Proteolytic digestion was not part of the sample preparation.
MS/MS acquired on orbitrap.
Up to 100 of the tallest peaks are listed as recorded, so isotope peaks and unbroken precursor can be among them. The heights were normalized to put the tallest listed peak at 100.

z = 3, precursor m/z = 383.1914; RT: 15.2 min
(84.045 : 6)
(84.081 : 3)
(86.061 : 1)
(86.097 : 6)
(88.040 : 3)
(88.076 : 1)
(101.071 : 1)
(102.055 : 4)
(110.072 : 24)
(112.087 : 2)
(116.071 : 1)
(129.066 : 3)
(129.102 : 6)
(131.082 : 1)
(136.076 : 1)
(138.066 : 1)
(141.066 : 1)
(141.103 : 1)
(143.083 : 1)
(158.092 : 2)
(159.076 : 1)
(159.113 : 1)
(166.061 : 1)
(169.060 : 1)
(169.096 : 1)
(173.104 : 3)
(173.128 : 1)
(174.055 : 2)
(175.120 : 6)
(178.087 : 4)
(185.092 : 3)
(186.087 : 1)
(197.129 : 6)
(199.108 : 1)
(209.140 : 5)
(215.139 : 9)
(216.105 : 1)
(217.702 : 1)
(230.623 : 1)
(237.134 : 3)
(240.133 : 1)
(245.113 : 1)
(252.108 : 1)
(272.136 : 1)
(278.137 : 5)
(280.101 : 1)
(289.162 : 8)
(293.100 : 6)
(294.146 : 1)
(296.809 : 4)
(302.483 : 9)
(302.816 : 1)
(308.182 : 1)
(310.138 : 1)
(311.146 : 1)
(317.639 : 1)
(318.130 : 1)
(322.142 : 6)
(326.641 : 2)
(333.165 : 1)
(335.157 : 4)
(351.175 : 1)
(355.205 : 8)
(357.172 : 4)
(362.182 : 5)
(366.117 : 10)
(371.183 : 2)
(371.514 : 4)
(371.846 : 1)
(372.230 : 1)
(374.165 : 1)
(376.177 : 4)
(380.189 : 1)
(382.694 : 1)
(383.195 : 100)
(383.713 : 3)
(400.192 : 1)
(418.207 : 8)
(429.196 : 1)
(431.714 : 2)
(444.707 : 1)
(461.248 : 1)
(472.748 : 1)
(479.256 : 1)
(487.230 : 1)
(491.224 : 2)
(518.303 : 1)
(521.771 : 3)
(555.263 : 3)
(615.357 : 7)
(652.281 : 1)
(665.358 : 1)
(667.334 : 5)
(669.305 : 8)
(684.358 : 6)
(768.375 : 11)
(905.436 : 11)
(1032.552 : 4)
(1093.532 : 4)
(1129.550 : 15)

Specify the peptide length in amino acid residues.
9 residues.

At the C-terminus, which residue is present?
The residue is arginine (R).

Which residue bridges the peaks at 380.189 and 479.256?
It works out to 99.067, which fits valine (V) (residue mass 99.068).

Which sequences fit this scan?
EIHVNHENR - 99%

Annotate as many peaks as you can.
imm E-H2O 84.045, imm L/I 86.097, a1 102.055, imm H 110.072, imm R-NH3 112.087, y1-NH3 158.092, y1 175.120, internal HV-CO 209.140, a2 215.139, internal HV 237.134, b4^2 240.133, internal NH 252.108, y2-NH3 272.136, y4^2 278.137, y2 289.162, y7^3 302.483, y7^3 13C 302.816, y5-NH3^2 326.641, y5^2 335.157, internal HVN 351.175, b6-NH3^2 357.172, b3-H2O 362.182, y6-NH3^2 376.177, b3 380.189, precursor^3 383.195, y3-H2O 400.192, y3 418.207, y7-NH3^2 444.707, b4-H2O 461.248, b4 479.256, b8^2 487.230, y4 555.263, y5-NH3 652.281, y5 669.305, y6 768.375, y7 905.436